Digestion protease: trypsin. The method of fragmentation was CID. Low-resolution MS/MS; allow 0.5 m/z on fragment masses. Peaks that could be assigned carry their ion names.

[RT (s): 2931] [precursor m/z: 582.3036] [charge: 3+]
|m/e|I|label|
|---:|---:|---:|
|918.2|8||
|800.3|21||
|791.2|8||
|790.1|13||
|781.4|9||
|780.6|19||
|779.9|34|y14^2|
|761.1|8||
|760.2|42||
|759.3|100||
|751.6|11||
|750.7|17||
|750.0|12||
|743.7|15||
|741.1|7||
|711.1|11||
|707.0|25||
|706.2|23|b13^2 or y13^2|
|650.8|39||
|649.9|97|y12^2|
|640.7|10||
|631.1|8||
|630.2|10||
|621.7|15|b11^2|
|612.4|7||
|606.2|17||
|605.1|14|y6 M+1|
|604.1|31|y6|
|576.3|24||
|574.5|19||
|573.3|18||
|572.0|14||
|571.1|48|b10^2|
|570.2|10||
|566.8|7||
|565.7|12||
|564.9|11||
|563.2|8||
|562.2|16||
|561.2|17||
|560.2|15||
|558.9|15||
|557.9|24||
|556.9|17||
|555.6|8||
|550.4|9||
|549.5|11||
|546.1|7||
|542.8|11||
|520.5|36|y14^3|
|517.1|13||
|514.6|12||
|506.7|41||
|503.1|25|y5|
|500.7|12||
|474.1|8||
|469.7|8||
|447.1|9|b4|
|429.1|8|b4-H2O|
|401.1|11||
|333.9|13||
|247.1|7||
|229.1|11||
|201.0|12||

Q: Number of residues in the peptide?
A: The peptide has 16 residues.

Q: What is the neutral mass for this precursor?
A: 1743.889 Da, where the mass equals 3 times (m/z − 1.00728).

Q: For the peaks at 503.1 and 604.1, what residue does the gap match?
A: With a residue mass of 101.0, threonine (T) matches the gap of 101.0.

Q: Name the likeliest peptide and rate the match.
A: ADFISLHM(+15.99)PLTPATSK
Conf.: 99%
Next best: none close

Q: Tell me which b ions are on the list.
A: b4, b10 and b11.

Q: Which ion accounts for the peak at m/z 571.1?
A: Peak m/z 571.1 -> b10^2: the first 10 residues (ADFISLHMPL), charge 2+.

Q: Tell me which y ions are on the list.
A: y5, y6, y12 and y14.

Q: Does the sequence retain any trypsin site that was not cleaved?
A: None.